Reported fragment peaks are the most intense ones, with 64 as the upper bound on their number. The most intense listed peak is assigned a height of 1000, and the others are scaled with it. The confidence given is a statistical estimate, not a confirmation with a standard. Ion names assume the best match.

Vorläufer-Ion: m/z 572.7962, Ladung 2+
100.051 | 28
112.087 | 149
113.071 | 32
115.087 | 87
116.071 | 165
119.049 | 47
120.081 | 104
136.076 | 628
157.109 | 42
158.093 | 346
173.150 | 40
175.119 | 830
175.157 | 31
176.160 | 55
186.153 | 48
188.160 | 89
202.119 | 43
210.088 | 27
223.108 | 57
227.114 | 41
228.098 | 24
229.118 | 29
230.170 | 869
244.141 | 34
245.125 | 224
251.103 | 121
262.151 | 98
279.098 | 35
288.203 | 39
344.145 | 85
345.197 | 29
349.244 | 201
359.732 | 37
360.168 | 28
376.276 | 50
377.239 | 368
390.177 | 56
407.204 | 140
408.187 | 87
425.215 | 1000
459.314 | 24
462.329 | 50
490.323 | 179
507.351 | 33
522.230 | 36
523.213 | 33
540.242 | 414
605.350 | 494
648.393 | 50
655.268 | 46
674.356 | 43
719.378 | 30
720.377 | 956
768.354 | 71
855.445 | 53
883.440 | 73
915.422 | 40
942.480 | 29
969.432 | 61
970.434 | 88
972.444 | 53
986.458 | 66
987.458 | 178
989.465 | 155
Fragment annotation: y1 at 175.119, y2 at 262.151, y3 at 425.215, y4 at 540.242, y5 at 655.268, y6 at 768.354, b1 at 377.239, b2 at 490.323, b3 at 605.350, b4 at 720.377, b5 at 883.440, y1-H2O at 157.109, y1-NH3 at 158.093, y2-H2O at 244.141, y2-NH3 at 245.125, y3-H2O at 407.204, y3-NH3 at 408.187, y4-H2O at 522.230, y4-NH3 at 523.213, a1 at 349.244, a2 at 462.329, a5 at 855.445, internal YS-CO at 223.108, internal LD at 229.118, internal YS at 251.103, internal DY at 279.098, internal LDD at 344.145, R-NH3 immonium at 112.087, F immonium at 120.081, Y immonium at 136.076, whole tag at 230.170
Leading candidate: (+229.16)-FLDDYSR
Match confidence: secure
Molecular formula: C49[13C]4H78N11[15N]O16
Calculated monoisotopic mass: 1143.5763 Da
Explained intensity: 81%
Backbone bonds with an ion: 6 of 6
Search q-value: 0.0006
Observed mass: 1143.578 Da

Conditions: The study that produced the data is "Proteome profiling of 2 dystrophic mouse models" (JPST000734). The sample is from Mus musculus. Sample details: strain: C57BL/6 background; material: tibialis anterior muscle; health: mixed: healthy and Duchenne muscular dystrophy models; time: 80 weeks of age; multiplexed genotypes: wild type, mdx, mdx52 (3 mice each); fraction: IEF fraction 23. Proteolysis was carried out with trypsin. For these measurements the instrument was Q Exactive and fragmentation was done by HCD.